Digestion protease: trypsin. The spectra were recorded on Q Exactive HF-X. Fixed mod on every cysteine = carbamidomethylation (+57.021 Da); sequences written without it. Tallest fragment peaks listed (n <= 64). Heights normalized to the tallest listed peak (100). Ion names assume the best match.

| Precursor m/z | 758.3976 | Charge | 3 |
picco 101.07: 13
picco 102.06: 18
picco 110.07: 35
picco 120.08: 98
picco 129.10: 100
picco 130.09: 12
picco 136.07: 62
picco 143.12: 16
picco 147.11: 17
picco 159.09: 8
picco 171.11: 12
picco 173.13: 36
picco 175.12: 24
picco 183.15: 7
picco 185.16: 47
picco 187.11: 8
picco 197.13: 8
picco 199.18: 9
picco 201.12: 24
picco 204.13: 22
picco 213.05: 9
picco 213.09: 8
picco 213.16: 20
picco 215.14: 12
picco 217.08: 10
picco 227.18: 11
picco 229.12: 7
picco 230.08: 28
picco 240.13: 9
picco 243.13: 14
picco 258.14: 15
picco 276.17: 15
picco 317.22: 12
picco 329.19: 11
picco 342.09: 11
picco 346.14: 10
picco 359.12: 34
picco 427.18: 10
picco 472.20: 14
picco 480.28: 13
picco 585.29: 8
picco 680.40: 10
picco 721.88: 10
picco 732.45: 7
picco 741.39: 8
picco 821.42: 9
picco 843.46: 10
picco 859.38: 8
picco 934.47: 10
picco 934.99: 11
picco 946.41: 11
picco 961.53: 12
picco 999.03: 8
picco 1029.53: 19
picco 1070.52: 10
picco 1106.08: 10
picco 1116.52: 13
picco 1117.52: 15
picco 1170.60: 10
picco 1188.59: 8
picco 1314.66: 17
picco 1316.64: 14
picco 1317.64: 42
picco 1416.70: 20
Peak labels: 147.11 [y1] | 204.13 [y2] | 317.22 [y3] | 480.28 [y4] | 680.40 [y6] | 843.46 [y7] | 1029.53 [y9] | 1314.66 [y12] | 721.88 [y13²⁺] | 230.08 [b2] | 359.12 [b3] | 472.20 [b4] | 585.29 [b5] | 129.10 [y1-H2O] | 130.09 [y1-NH3] | 187.11 [y2-NH3] | 213.05 [b2-NH3] | 342.09 [b3-NH3] | 102.06 [immonium E] | 120.08 [immonium F] | 136.07 [immonium Y]
Sequences that fit:
  DNELLVFKN(deam)GIGEYSLYIGK - 95%
Formula: C105H161N23O33
Precursor error: +3.6 ppm
Share of listed intensity explained: 46%
Bond coverage: 13 of 19
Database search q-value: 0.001